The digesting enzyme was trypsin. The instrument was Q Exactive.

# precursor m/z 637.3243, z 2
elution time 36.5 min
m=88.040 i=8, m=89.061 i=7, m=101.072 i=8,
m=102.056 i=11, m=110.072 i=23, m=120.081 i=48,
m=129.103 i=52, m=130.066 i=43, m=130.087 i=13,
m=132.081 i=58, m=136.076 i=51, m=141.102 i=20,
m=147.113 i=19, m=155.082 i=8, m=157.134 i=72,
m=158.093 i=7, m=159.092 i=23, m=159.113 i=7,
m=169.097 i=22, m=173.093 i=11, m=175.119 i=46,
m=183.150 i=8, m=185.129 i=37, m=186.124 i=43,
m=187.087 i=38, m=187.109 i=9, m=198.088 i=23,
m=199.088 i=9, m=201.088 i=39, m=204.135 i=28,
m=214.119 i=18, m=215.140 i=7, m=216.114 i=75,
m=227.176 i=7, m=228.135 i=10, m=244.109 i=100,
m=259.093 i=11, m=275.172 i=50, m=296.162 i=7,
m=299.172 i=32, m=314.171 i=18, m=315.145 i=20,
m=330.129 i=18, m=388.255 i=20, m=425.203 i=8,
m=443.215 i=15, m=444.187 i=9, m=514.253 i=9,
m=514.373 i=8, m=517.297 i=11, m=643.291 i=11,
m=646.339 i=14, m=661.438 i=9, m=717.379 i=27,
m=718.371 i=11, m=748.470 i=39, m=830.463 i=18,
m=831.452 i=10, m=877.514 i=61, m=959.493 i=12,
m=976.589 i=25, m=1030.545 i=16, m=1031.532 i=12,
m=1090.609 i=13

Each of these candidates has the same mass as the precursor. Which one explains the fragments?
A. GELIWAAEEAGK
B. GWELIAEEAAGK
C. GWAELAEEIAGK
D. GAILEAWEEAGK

C (GWAELAEEIAGK). Per candidate, the matched b and y ions number 3 for A, 5 for B, 13 for C and 3 for D.

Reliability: confident
Explained peaks:
- 147.113: y1
- 204.135: y2
- 275.172: y3
- 388.255: y4
- 517.297: y5
- 646.339: y6
- 717.379: y7
- 830.463: y8
- 959.493: y9
- 1030.545: y10
- 244.109: b2
- 315.145: b3
- 444.187: b4
- 129.103: y1-H2O
- 130.087: y1-NH3
- 186.124: y2-H2O
- 187.109: y2-NH3
- 216.114: a2
- 296.162: internal AEL-H2O
- 314.171: internal AEL
- 330.129: internal AEE
- 443.215: internal ELAE
- 102.056: E immonium
- 159.092: W immonium
Further peaks fit a co-eluting peptide: ALNVESFLIIR, charge 2, m/z 637.88; its peaks: y1 175.119, b2 185.129, b3 299.172, y4 514.373, y5 661.438, y6 748.470, y7 877.514, y8 976.589